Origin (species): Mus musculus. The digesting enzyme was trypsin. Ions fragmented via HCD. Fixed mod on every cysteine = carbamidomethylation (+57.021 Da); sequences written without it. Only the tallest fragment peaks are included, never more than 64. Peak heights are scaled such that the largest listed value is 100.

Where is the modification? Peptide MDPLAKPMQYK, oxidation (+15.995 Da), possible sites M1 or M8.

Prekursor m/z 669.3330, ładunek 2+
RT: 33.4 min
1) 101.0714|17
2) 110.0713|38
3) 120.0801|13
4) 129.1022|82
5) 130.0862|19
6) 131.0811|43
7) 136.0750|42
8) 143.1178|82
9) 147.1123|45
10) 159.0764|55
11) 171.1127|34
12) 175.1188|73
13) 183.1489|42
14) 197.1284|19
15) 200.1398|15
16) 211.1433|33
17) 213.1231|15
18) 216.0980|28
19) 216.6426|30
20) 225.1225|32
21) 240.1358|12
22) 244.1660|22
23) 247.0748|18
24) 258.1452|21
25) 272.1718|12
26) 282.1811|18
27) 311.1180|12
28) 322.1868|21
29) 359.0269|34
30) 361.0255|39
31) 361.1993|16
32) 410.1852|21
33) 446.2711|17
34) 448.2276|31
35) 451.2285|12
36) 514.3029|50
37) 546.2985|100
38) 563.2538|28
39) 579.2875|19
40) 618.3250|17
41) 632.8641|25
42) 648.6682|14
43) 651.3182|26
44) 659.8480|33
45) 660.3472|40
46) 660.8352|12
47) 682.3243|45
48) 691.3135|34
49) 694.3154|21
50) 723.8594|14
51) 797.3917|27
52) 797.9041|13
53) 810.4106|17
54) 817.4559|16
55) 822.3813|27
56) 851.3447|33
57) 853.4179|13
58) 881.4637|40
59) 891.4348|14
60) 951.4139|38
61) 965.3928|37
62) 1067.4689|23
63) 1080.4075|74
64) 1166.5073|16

MDPLAKPM[Oxidation]QYK, with M8 as the site. The assignment to M8 agrees with y9^2 at 546.2985, y5 at 682.3243 and y7 at 881.4637, while the assignment to M1 does not.

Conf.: near certain, 99%
Peak assignments:
101.0714 Imm-Q
129.1022 y1-H2O
130.0862 y1-NH3
136.0750 Imm-Y
147.1123 y1
247.0748 b2
514.3029 y9-CH4SO^2
546.2985 y9^2
618.3250 y5-CH4SO
682.3243 y5
810.4106 y6
817.4559 y7-CH4SO
881.4637 y7
Looks chimeric with: SAVDNCQDSWR (2+), giving b2 159.0764, y1 175.1188, b3 258.1452, y2 361.1993, y3 448.2276, y4 563.2538, y5 691.3135, y6 851.3447, y7 965.3928